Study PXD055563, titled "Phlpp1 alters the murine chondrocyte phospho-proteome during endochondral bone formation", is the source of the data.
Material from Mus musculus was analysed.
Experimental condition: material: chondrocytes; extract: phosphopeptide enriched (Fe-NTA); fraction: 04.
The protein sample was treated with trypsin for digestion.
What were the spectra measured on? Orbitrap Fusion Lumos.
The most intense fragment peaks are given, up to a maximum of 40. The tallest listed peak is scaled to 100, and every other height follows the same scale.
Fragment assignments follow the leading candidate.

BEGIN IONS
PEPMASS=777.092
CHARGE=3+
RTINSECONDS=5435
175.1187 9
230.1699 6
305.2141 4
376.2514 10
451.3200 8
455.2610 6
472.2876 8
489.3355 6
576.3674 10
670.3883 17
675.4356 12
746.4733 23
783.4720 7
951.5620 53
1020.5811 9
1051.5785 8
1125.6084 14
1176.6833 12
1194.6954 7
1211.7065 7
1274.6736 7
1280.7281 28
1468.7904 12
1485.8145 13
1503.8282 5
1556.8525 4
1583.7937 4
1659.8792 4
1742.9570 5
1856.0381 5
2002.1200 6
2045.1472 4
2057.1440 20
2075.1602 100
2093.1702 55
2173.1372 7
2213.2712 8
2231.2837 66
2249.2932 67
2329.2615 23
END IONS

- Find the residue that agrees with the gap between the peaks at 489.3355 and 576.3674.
  The gap amounts to 87.0319; the matching residue is serine (S) at residue mass 87.0320.

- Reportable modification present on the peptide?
  Yes, the peptide has a TMTpro tag on the N-terminus and phosphorylation on S10.

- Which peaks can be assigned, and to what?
  y1 +R (175.1187), y4 +PLS (472.2876), y6 +PT (670.3883), y7 +L (783.4720), y9 +PA (951.5620), y14 (1583.7937), b1 +(tmtpro)-A (376.2514), b2 +L (489.3355), b3 +S (576.3674), b4 +V (675.4356), b5 +A (746.4733), b9 (1211.7065), b13 (1659.8792), y4-NH3 (455.2610), y10-H3PO4 (1020.5811), y11-H3PO4 (1176.6833), y14-H3PO4 (1485.8145), y15-H3PO4 (1556.8525), y17-H3PO4 (1742.9570), y18-H3PO4 (1856.0381), b10-H3PO4 (1280.7281), precursor (2329.2615), intact tag (305.2141)

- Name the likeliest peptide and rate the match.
  (tmtpro)-ALSVAPPDRS(ph)PALPTPLSR (very high)

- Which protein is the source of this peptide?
  Metal transporter CNNM4 (Cnnm4, Q69ZF7), residues 640 to 658.